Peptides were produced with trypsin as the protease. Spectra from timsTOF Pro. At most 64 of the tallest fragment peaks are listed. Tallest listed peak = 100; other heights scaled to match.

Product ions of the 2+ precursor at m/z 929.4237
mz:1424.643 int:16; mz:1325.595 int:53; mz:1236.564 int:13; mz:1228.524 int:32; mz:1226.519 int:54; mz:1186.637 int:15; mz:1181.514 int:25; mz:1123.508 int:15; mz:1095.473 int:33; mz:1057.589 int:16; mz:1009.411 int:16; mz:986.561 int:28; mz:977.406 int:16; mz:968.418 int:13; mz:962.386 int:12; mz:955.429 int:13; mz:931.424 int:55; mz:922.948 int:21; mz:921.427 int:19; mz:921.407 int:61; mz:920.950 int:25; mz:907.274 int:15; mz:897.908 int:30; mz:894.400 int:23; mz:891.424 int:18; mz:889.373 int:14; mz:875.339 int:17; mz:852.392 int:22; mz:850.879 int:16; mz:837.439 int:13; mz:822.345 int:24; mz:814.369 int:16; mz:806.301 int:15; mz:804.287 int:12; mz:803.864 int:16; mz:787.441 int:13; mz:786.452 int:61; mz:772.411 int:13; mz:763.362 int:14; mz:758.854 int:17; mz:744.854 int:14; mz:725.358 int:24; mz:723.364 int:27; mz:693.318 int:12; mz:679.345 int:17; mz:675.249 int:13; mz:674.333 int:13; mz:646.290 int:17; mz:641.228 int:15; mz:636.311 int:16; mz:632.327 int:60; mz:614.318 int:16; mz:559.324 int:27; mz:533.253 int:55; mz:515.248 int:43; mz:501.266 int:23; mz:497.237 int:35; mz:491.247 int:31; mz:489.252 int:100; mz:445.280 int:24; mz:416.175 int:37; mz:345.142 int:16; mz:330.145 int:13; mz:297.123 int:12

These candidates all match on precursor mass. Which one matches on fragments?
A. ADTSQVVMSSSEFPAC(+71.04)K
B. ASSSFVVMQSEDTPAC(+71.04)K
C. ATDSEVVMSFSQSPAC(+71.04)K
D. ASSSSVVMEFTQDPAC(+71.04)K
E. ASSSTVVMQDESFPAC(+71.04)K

Option E. Tally of matched b and y ions: 3 for A, 3 for B, 1 for C, 2 for D and 12 for E.

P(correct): 0.99
Peak labels: 416.18 is b5-H2O, 489.25 is y4, 515.25 is b6-H2O, 533.25 is b6, 614.32 is b7-H2O, 632.33 is b7, 636.31 is y5, 723.36 is y6, 763.36 is b8, 852.39 is y7, 891.42 is b9, 1095.47 is y9, 1226.52 is y10, 1325.60 is y11, 1424.64 is y12